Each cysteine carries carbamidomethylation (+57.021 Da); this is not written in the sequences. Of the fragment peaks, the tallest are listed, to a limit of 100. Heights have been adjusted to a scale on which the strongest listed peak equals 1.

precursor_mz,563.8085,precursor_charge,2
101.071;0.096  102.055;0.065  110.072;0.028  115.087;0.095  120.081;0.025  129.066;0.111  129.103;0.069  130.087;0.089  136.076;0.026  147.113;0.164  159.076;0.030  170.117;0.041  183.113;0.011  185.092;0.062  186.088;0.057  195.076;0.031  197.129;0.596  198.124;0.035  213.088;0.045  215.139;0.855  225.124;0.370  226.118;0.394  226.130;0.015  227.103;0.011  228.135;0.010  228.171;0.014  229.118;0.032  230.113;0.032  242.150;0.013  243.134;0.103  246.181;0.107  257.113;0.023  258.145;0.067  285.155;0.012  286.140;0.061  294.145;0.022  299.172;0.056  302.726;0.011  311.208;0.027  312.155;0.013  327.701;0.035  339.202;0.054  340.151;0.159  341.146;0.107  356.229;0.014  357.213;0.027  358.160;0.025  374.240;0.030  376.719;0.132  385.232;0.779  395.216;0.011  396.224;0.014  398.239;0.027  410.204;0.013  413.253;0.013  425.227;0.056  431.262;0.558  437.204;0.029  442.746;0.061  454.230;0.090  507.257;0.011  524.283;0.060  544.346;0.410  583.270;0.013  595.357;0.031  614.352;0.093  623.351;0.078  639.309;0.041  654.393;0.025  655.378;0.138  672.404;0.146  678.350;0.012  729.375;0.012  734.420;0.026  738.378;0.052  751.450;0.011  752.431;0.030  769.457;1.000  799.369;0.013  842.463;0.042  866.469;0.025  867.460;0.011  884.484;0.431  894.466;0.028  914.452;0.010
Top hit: EIDPQIGQVK [confident]
Theoretical neutral mass: 1125.6030 Da | Error: -0.5 ppm | Share of listed intensity explained: 80% | Bonds covered: 8 of 9 | Measured neutral mass: 1125.602 Da | Stretches of unproven order: E1-I2
Peak identities:
y1 +K 147.113
y2 +V 246.181
y3 +Q 374.240
y4 +G 431.262
y5 +I 544.346
y6 +Q 672.404
y7 +P 769.457
y7++ 385.232
y8 +D 884.484
y8++ 442.746
b2 +EI 243.134
b3 +D 358.160
b5 +PQ 583.270
y1-H2O 129.103
y1-NH3 130.087
y2-H2O 228.171
y3-H2O 356.229
y3-NH3 357.213
y4-H2O 413.253
y6-NH3 655.378
y7-NH3 752.431
y7-NH3++ 376.719
y8-H2O 866.469
y8-NH3 867.460
b2-H2O 225.124
b3-H2O 340.151
b4-H2O 437.204
b6-H2O 678.350
a1 102.055
a2 215.139
int(DP-CO) 185.092
int(GQ) 186.088
int(PQ-CO) 198.124
int(DP) 213.088
int(PQ) 226.118
int(QV) 228.135
int(ID) 229.118
int(QI) 242.150
int(GQV) 285.155
int(QIG) 299.172
int(PQI) 339.202
int(DPQ) 341.146
int(PQIG) 396.224
int(IGQV) 398.239
int(IDPQ) 454.230
int(PQIGQ) 524.283
int(PQIGQV) 623.351
Imm-Q 101.071
b2-H2O isotope 226.130

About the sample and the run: The material is from Homo sapiens. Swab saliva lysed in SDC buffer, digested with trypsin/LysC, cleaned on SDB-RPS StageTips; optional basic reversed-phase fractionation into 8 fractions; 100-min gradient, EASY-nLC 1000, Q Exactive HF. Recorded for this sample: material: saliva; clinical group: healthy; fraction: 6. Fragmented by HCD.